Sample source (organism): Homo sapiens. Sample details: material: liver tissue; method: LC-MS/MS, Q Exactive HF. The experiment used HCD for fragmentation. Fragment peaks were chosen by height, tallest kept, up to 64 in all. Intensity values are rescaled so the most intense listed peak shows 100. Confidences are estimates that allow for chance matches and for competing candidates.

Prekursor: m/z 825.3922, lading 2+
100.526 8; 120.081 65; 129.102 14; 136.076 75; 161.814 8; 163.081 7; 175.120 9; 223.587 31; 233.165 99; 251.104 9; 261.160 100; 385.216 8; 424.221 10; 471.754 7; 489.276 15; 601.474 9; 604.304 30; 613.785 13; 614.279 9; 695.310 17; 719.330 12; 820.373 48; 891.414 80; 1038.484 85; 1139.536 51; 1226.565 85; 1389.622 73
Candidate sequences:
* LFYSTFATDDRKEG (0.99)
Modified residues: none | Backbone bonds with an ion: 9 of 13 | Protein: Enoyl-CoA hydratase, mitochondrial (ECHS1, P30084) | Observed mass: 1648.770 Da | Residues the ladder does not order: L1-F2, R11-G14
Ions assigned: {"Imm-F": 120.081, "Imm-Y": 136.076, "a2": 233.165, "internal-YS": 251.104, "b2": 261.160, "b3": 424.221, "y4": 489.276, "y5": 604.304, "y11²⁺": 613.785, "y12²⁺": 695.310, "y6": 719.330, "y7": 820.373, "y8": 891.414, "y9": 1038.484, "y10": 1139.536, "y11": 1226.565, "y12": 1389.622}